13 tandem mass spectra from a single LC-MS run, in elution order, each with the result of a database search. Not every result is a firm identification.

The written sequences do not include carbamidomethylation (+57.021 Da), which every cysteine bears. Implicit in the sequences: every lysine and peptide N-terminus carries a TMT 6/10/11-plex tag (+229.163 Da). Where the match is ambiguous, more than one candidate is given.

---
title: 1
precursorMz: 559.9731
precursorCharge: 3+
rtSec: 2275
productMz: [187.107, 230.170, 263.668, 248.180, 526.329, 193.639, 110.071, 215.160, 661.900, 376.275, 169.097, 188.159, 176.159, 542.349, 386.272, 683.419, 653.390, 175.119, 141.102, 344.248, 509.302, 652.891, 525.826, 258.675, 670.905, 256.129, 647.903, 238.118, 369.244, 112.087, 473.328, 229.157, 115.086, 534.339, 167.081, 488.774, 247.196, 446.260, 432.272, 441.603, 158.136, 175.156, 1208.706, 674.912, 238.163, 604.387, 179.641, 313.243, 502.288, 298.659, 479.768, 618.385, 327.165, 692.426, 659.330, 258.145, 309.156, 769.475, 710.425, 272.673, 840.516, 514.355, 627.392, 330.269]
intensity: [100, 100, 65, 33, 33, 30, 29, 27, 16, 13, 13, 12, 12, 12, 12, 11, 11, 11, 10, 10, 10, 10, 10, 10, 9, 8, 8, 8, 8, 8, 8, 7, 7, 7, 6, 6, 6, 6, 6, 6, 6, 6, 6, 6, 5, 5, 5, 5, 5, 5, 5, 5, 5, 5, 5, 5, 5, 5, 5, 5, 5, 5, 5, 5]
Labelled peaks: y2 = 187.107, whole tag = 230.170, b3-H3PO4 2+ = 263.668, b3-H3PO4 = 526.329, b1 2+ = 193.639, b9-H3PO4 2+ = 661.900, y2-H2O = 169.097, internal PSK = 542.349, b1 = 386.272, internal PAS = 256.129, internal PAS-H2O = 238.118, imm(R-NH3) = 112.087, b2 2+ = 229.157, b6-H3PO4 2+ = 534.339, b8-H3PO4 2+ = 618.385, y4-H2O = 327.165, y3 = 258.145
Putative peptide: RAS(+79.97)PSKPASAPA
Posterior probability: 0.98
Not ruled out: n/a
Mods: phosphorylation on S3
Calculated monoisotopic mass: 1676.9017 Da
Bond coverage: 4 of 11
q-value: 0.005

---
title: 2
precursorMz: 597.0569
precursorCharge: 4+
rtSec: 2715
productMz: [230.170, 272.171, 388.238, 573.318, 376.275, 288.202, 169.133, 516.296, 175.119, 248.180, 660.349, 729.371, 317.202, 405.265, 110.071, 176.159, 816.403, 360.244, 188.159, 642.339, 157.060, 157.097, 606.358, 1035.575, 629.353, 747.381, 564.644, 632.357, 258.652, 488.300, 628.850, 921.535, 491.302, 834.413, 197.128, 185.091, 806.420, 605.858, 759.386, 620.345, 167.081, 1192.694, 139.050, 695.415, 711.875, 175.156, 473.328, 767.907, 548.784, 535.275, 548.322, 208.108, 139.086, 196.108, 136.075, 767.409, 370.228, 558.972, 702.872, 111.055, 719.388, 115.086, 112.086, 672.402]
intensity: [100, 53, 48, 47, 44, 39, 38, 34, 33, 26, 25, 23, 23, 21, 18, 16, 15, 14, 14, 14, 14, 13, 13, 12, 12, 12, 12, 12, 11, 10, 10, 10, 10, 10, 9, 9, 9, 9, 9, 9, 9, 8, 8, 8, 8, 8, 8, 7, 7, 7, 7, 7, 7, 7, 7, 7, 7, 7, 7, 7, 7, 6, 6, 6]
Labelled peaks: whole tag = 230.170, y2 = 272.171, b2 = 388.238, b4 = 573.318, b3 = 516.296, y1 = 175.119, b5 = 660.349, b6-H2O = 729.371, b1 = 317.202, b7-H2O = 816.403, a2 = 360.244, b5-H2O = 642.339, y9-H3PO4 2+ isotope = 629.353, b6 = 747.381, a5 = 632.357, a3 = 488.300, y9-H3PO4 2+ = 628.850, b7 = 834.413, a7 = 806.420, b2-H2O = 370.228, a6 = 719.388, imm(R-NH3) = 112.086
Putative peptide: SAQGSSSPVPSM(+15.99)VQKS(+79.97)PR isolated at M+1
Posterior probability: 0.95
Not ruled out: n/a
Mods: oxidation on M12 and phosphorylation on S16
Calculated monoisotopic mass: 2383.1973 Da
Bond coverage: 9 of 17

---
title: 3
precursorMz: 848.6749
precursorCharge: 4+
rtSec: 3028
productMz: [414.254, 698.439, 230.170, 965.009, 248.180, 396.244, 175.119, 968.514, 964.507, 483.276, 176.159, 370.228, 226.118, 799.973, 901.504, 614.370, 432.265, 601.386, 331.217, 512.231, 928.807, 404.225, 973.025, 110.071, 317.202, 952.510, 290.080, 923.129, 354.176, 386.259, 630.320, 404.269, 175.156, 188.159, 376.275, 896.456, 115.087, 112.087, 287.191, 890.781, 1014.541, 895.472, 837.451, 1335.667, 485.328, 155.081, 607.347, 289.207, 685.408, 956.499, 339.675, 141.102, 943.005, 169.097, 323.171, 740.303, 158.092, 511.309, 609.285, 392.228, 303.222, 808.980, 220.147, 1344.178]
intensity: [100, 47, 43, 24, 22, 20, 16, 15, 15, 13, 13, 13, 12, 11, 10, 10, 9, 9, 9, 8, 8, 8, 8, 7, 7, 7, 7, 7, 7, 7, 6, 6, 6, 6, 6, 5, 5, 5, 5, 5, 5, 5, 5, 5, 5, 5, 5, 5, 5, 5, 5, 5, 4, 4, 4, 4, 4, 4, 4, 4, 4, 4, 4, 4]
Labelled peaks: b2-H3PO4 = 414.254, whole tag = 230.170, y18-NH3 2+ isotope = 965.009, y1 = 175.119, y9 = 968.514, y18-NH3 2+ = 964.507, internal PGA = 226.118, b1 = 331.217, b2 = 512.231, y3 = 404.225, y18 2+ = 973.025, internal PGAQ = 354.176, y5 = 630.320, imm(R-NH3) = 112.087, internal PPGA = 323.171, y1-NH3 = 158.092, b3-H3PO4 = 511.309, b3 = 609.285, a1 = 303.222
Putative peptide: TT(+79.97)PPPGAQCEVPASPQRPSRPGALPEQTR
Posterior probability: 0.90
Not ruled out: n/a
Mods: phosphorylation on T2
Calculated monoisotopic mass: 3390.6707 Da
Bond coverage: 8 of 28
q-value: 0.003

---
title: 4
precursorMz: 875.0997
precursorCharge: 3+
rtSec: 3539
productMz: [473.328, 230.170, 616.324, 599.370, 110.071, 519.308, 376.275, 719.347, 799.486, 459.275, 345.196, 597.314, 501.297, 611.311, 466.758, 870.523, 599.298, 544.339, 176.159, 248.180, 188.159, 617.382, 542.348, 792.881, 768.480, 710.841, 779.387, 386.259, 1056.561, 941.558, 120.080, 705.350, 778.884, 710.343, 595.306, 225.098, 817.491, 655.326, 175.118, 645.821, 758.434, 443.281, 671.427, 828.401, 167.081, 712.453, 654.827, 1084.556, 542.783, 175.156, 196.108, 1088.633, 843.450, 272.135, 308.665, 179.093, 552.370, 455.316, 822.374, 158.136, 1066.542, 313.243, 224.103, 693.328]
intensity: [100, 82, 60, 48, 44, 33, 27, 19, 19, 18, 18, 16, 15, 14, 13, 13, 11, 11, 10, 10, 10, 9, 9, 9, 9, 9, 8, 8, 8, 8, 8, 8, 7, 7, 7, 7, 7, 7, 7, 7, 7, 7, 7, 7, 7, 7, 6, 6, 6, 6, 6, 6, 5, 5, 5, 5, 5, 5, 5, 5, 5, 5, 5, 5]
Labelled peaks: y2 = 473.328, whole tag = 230.170, b3 = 616.324, y4-H2O = 599.370, imm(H) = 110.071, y1 = 376.275, y6-H2O = 799.486, b1 = 345.196, b2 = 501.297, y7-H2O = 870.523, b3-NH3 = 599.298, y4 = 617.382, y3-H2O = 542.348, b12-H3PO4 2+ isotope = 710.841, y8-H2O = 941.558, imm(F) = 120.080, b12-H3PO4 2+ = 710.343, internal HS = 225.098, y6 = 817.491, b11-H3PO4 2+ = 645.821, y5-H2O = 712.453, y9-H2O = 1088.633, b6 = 843.450, internal RN(+0.98) = 272.135, b3 2+ = 308.665, y2-H2O = 455.316, b9-H3PO4 = 1066.542
Putative peptide: DRN(+0.98)GIGPGS(+79.97)HSEFAASIGSPK
Posterior probability: 0.75
Not ruled out: n/a

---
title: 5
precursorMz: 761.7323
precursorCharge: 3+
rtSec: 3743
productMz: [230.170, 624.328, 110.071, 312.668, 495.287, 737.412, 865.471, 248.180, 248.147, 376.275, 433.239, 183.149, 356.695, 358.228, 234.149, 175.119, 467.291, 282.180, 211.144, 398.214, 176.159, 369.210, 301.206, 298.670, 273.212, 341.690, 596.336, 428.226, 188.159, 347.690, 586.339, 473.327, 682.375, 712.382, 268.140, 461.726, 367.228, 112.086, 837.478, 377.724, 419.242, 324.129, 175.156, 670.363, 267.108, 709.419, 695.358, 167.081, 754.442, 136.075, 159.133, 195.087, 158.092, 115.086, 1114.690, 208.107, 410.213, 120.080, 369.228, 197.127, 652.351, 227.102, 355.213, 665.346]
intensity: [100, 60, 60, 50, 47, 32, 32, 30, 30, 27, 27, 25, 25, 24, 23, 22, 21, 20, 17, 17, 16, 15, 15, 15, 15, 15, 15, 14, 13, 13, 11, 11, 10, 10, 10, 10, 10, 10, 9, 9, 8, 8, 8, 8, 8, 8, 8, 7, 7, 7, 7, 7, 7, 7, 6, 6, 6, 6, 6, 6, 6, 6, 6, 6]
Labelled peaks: whole tag = 230.170, b4 = 624.328, imm(H) = 110.071, b4 2+ = 312.668, b3 = 495.287, b5 = 737.412, b6 = 865.471, b3 2+ = 248.147, b6 2+ = 433.239, internal PL-CO = 183.149, y6-H3PO4 2+ = 356.695, b2 = 358.228, y1 = 175.119, a3 = 467.291, internal PLA = 282.180, internal PL = 211.144, b5 2+ = 369.210, b1 = 301.206, a1 = 273.212, a4 = 596.336, y4-H3PO4 = 428.226, y6-H3PO4 = 712.382, imm(R-NH3) = 112.086, a6 = 837.478, internal GHE = 324.129, internal HE = 267.108, a5 = 709.419, internal GH = 195.087, y1-NH3 = 158.092
Putative peptide: AGHELQPLAIVDQRPSS(+79.97)R
Posterior probability: 0.60
Not ruled out: AGHELQPLAIVDQRPS(+79.97)SR (0.40)
Same sequence; the site is what is uncertain.

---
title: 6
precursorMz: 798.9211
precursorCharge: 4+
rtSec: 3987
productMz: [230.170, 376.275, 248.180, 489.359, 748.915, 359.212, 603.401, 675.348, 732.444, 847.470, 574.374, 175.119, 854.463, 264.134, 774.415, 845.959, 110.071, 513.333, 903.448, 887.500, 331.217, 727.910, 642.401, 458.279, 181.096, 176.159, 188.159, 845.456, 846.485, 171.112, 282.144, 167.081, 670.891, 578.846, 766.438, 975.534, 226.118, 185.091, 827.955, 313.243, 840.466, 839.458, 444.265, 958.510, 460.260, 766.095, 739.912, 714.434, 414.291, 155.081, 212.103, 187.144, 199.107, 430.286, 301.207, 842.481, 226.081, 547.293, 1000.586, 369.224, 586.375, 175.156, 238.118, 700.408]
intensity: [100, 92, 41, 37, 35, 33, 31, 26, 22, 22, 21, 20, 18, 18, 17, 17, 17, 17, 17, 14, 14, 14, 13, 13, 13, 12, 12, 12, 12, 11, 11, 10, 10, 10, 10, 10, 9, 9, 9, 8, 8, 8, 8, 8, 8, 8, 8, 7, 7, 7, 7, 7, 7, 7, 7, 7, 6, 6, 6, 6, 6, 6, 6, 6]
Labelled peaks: whole tag = 230.170, y1 = 376.275, y2 = 489.359, b12-H3PO4 2+ = 748.915, b1 = 359.212, y3 = 603.401, b4 = 675.348, y4 = 732.444, y5 = 847.470, b14-H3PO4 2+ = 854.463, b5 = 774.415, b14 2+ = 903.448, b6 = 887.500, a1 = 331.217, internal PT-H2O = 181.096, internal PT-CO = 171.112, internal PS-H2O = 167.081, b10 2+ = 670.891, b8 2+ = 578.846, y6 = 975.534, internal PS = 185.091, y6-NH3 = 958.510, b2 = 460.260, y4-H2O = 714.434, internal PN = 212.103, internal PT = 199.107, b3 = 547.293, b7 = 1000.586, y3-NH3 = 586.375
Putative peptide: ETSQVILRPSS(+79.97)SPNPTTIQN(+0.98)ENLK
Posterior probability: 0.75
Not ruled out: ETSQVILRPSSS(+79.97)PNPTTIQNENLK isolated at M+1 (0.10)

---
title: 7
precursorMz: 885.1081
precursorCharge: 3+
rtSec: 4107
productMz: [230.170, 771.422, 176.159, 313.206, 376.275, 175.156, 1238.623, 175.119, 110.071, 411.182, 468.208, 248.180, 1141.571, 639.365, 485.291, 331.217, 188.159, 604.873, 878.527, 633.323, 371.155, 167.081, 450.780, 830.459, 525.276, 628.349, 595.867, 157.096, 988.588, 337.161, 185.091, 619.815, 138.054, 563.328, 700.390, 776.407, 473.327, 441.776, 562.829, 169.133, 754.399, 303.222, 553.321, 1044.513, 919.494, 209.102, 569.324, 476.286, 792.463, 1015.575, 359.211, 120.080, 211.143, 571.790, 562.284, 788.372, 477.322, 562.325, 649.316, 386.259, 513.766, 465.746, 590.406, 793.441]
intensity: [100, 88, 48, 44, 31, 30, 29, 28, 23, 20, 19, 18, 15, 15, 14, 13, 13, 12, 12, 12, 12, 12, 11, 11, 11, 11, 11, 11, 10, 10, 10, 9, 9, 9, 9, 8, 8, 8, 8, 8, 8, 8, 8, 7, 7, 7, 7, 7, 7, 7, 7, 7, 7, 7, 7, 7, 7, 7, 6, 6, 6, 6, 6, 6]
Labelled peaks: whole tag = 230.170, y6 = 771.422, y1 = 175.119, imm(H) = 110.071, b5-H3PO4 2+ = 485.291, b1 = 331.217, b4 2+ = 450.780, b5-H2O 2+ = 525.276, internal AHQ = 337.161, y4 = 563.328, y5 = 700.390, b4-H2O 2+ = 441.776, b7-H3PO4 2+ isotope = 562.829, y6-NH3 = 754.399, a1 = 303.222, imm(F) = 120.080, y10-H3PO4 2+ = 562.284, b7-H3PO4 2+ = 562.325
Putative peptide: TPKDS(+79.97)PGIPPS(+79.97)AN(+0.98)AHQLFR isolated at M+1
Posterior probability: 0.70
Not ruled out: T(+79.97)PKDSPGIPPS(+79.97)ANAHQLFR isolated at M+2 (0.10)

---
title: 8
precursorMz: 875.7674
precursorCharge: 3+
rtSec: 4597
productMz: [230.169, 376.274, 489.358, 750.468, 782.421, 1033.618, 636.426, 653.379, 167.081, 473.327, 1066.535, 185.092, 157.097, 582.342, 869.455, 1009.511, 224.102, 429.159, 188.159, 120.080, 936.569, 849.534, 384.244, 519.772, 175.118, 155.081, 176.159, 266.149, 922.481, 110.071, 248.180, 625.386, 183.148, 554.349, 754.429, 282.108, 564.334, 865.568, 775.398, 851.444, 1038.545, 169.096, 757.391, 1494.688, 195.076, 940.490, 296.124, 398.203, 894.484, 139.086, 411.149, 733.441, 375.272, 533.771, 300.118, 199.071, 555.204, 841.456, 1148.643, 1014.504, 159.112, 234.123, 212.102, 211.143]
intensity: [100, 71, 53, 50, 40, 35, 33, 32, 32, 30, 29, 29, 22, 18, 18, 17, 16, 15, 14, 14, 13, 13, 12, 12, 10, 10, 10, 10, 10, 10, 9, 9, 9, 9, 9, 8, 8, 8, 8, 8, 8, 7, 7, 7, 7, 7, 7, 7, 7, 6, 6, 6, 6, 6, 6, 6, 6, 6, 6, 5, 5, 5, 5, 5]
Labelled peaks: whole tag = 230.169, y1 = 376.274, y2 = 489.358, y4 = 750.468, b6 = 782.421, y7 = 1033.618, y3 = 636.426, b5 = 653.379, internal PS-H2O = 167.081, b10-H3PO4 = 1066.535, internal PS = 185.092, internal PS-CO = 157.097, b4 = 582.342, b7 = 869.455, b9-H3PO4 = 1009.511, internal PSED = 429.159, imm(F) = 120.080, y6 = 936.569, y5 = 849.534, b2 = 384.244, internal GP = 155.081, b8-H2O = 922.481, a5 = 625.386, a4 = 554.349, a6 = 754.429, internal DPS-H2O = 282.108, b4-H2O = 564.334, b7-H2O = 851.444, b14-H3PO4 = 1494.688, b8 = 940.490, internal PSVN = 398.203, y4-NH3 = 733.441, internal DPS = 300.118, a7 = 841.456, y8 = 1148.643
Putative peptide: PGPTAESAS(+79.97)GPSEDPSVNFLK
Posterior probability: 0.95
Not ruled out: n/a
Mods: phosphorylation on S9
Calculated monoisotopic mass: 2624.2777 Da
Bond coverage: 14 of 20
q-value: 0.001

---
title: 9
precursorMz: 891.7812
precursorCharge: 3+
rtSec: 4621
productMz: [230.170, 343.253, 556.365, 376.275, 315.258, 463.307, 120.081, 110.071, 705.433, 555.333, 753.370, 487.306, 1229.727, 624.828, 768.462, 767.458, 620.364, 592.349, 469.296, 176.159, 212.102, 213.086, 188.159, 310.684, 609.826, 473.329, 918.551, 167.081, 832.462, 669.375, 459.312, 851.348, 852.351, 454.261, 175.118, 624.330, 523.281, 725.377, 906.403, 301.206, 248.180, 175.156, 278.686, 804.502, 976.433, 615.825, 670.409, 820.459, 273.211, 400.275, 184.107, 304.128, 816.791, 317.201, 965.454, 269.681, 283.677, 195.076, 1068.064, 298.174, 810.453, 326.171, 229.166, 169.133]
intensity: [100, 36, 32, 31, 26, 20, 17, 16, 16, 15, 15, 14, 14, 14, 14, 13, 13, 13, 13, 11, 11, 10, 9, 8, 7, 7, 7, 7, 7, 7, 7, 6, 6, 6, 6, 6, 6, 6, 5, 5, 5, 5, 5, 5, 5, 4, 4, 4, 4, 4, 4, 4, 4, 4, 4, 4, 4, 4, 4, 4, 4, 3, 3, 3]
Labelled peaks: whole tag = 230.170, b1 = 343.253, y1 = 376.275, a1 = 315.258, y2 = 463.307, y4 = 705.433, b3 = 555.333, y9 = 1229.727, y3 = 592.349, y6 = 918.551, b4 = 669.375, y5 = 804.502, b15-NH3 2+ = 976.433
Putative peptide: LPN(+0.98)NS(+79.97)SRPS(+79.97)TPTINVLESK
Posterior probability: 0.85
Not ruled out: n/a
Mods: deamidation on N3, phosphorylation on S5 and phosphorylation on S9
Calculated monoisotopic mass: 2672.3229 Da
Bond coverage: 10 of 18

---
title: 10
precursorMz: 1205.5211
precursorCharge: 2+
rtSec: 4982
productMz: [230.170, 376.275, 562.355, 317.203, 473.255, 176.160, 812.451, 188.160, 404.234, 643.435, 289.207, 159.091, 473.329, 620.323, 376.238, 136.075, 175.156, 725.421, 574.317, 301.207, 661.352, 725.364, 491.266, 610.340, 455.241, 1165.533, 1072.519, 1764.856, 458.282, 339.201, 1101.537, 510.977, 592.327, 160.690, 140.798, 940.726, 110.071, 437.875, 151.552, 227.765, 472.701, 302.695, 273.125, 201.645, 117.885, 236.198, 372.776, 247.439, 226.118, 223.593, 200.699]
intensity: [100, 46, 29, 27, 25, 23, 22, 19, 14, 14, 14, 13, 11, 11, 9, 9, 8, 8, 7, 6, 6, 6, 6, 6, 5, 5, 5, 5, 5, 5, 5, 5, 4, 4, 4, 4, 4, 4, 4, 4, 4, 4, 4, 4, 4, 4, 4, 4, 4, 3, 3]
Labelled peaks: whole tag = 230.170, y1 = 376.275, y2 = 562.355, b1 = 317.203, b3-H2O = 473.255, y4 = 812.451, b2 = 404.234, a1 = 289.207, imm(W) = 159.091, b4-H2O = 620.323, a2 = 376.238, imm(Y) = 136.075, y3 = 725.421, b5 = 725.364, b3 = 491.266, y7 = 1101.537
Putative peptide: SSSFSS(+79.97)WDDSSDSYWK isolated at M+1
Posterior probability: 0.90
Not ruled out: n/a
Mods: phosphorylation on S6
Calculated monoisotopic mass: 2408.0251 Da
Bond coverage: 9 of 15
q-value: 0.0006

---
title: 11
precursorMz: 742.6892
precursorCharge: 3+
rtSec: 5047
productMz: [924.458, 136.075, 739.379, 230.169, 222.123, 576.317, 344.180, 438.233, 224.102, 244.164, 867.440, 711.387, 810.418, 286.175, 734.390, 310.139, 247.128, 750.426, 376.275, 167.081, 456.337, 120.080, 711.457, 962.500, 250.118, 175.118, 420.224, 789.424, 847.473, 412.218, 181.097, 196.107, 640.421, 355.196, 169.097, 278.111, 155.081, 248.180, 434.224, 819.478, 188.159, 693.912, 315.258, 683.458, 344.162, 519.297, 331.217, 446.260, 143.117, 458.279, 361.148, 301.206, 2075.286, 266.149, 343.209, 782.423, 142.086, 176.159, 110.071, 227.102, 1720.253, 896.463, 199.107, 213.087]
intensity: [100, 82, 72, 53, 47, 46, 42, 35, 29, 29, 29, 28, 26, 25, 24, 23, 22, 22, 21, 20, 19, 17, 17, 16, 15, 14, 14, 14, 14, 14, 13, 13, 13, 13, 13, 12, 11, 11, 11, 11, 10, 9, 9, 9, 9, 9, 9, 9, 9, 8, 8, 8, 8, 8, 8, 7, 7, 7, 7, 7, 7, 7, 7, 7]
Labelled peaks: b8 = 924.458, imm(Y) = 136.075, b5 = 739.379, whole tag = 230.169, b4 = 576.317, b7 = 867.440, a5 = 711.387, b6 = 810.418, y3 = 286.175, y4-H3PO4 = 355.196, internal YGG = 278.111, b3 = 519.297, b1 = 331.217, a6 = 782.423, a8 = 896.463
Putative peptide: TTSGYAGGLSSAYGGLTS(+79.97)PGL
Posterior probability: 0.70
Not ruled out: TTSGYAGGLS(+79.97)SAYGGLTSPGL (0.10); TTSGYAGGLSS(+79.97)AYGGLTSPGL (0.05)
Same sequence; the site is what is uncertain.

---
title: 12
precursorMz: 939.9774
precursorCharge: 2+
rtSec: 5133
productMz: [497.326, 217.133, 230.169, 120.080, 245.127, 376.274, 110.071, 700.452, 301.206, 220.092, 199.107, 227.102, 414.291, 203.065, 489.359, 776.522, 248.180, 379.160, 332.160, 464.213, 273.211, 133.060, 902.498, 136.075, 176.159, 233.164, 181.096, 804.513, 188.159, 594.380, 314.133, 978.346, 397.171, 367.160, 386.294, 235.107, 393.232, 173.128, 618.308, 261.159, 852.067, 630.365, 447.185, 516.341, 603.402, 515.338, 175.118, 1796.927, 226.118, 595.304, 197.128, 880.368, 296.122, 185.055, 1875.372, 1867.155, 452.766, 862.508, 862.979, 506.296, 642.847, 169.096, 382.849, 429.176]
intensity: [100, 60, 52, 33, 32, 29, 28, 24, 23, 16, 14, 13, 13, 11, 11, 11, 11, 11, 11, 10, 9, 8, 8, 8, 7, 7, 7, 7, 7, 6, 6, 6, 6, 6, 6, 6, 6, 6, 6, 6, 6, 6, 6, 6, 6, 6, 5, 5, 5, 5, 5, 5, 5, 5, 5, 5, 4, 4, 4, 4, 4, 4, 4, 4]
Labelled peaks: b3-H3PO4 = 497.326, whole tag = 230.169, imm(F) = 120.080, b1 = 301.206, y2 = 220.092, b2 = 414.291, y2-NH3 = 203.065, internal PFS = 332.160, y4 = 464.213, a1 = 273.211, y1 = 133.060, b6 = 902.498, b6-H3PO4 = 804.513, b4-H3PO4 = 594.380, internal PES = 314.133, y3 = 367.160, a2 = 386.294, y4-NH3 = 447.185, b3 = 595.304, internal PES-H2O = 296.122
Putative peptide: AIT(+79.97)PPLPESTVPFSN
Posterior probability: 0.95
Not ruled out: n/a
Mods: phosphorylation on T3
Calculated monoisotopic mass: 1877.9379 Da
Bond coverage: 8 of 14
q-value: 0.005

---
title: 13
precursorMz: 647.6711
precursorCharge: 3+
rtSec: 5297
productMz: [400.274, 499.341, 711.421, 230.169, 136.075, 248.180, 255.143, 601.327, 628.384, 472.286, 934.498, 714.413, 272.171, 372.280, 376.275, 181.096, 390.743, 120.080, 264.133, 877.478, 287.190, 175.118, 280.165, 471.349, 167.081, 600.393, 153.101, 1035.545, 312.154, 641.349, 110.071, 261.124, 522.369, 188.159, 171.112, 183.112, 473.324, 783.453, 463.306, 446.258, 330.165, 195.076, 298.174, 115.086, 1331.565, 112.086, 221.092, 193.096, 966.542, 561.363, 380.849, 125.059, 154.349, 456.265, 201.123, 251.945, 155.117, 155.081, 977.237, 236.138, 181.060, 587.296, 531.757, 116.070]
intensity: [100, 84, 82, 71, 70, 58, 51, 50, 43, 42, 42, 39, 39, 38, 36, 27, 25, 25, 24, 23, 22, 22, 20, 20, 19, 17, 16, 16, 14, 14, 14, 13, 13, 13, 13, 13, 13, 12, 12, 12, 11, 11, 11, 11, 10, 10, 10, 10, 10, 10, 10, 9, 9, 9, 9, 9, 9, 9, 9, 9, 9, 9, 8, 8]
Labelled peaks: b2 = 400.274, b3 = 499.341, b5-H3PO4 = 711.421, whole tag = 230.169, imm(Y) = 136.075, y2-NH3 = 255.143, y5 = 601.327, b4 = 628.384, y4 = 472.286, y8 = 934.498, y6 = 714.413, y2 = 272.171, a2 = 372.280, y7 = 877.478, b1 = 287.190, y1 = 175.118, internal SLP-H2O = 280.165, a3 = 471.349, a4 = 600.393, y9 = 1035.545, internal IES-H2O = 312.154, internal SL-H2O = 183.112, internal IES = 330.165, internal SLP = 298.174, imm(R-NH3) = 112.086, internal GY = 221.092, internal GY-CO = 193.096, b8-H3PO4 = 966.542, internal SL = 201.123
Putative peptide: GLVET(+79.97)PTGYIESLPR
Posterior probability: 0.99
Not ruled out: n/a
Mods: phosphorylation on T5
Calculated monoisotopic mass: 1939.9859 Da
Bond coverage: 12 of 14
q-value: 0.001

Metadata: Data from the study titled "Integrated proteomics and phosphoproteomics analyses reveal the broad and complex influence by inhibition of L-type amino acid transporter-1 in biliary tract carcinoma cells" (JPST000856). The sample originates from Homo sapiens. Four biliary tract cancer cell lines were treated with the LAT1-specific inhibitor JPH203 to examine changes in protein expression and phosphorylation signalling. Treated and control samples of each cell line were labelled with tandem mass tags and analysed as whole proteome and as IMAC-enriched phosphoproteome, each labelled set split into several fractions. Recorded for this sample: strain: KKU-100; material: biliary tract cancer cells; extract: IMAC phosphopeptide enrichment. Cleaved with trypsin. Acquisition instrument: Q Exactive.